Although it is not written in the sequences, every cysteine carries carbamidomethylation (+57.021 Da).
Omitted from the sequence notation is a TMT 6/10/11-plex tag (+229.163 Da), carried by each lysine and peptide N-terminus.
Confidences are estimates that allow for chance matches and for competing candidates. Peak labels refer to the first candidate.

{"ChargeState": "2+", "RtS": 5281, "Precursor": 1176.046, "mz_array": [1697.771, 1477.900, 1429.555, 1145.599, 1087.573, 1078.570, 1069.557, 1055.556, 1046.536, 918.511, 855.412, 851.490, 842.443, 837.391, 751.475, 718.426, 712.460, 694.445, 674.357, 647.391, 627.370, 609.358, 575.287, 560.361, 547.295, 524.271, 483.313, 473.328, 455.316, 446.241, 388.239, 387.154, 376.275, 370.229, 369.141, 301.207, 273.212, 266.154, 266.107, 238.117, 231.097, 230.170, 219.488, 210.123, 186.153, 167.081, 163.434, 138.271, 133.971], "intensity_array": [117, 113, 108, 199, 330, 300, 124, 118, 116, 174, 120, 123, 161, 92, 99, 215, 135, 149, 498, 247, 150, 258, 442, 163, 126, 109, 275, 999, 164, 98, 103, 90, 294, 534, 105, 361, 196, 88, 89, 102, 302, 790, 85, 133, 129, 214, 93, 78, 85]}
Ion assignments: 473.328 = y2, 230.170 = cleaved tag, 370.229 = b2-H3PO4, 301.207 = b1, 376.275 = y1, 483.313 = b3-H3PO4, 647.391 = y4, 718.426 = y5, 273.212 = a1, 918.511 = y7, 455.316 = y2-H2O, 560.361 = y3
Shortlist:
1. AS[Phospho]LGS[Phospho]LEGEAEAEASSPK 0.99
Molecular formula: C87[13C]8H159N21[15N]2O41P2; Theoretical neutral mass: 2350.0748 Da; Bond coverage: 7 of 17; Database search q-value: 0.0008; Organism: Homo sapiens; Measured neutral mass: 2350.077 Da; Order not fixed by the main ion series: S2-E11, A12-E13

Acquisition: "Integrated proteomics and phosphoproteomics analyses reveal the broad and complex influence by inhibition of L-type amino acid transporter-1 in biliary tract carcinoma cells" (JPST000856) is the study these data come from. Organism of origin: Homo sapiens. Conditions of this sample: strain: HuCCT1; material: biliary tract cancer cells; extract: IMAC phosphopeptide enrichment. Proteins were proteolysed with trypsin. Source instrument: Q Exactive.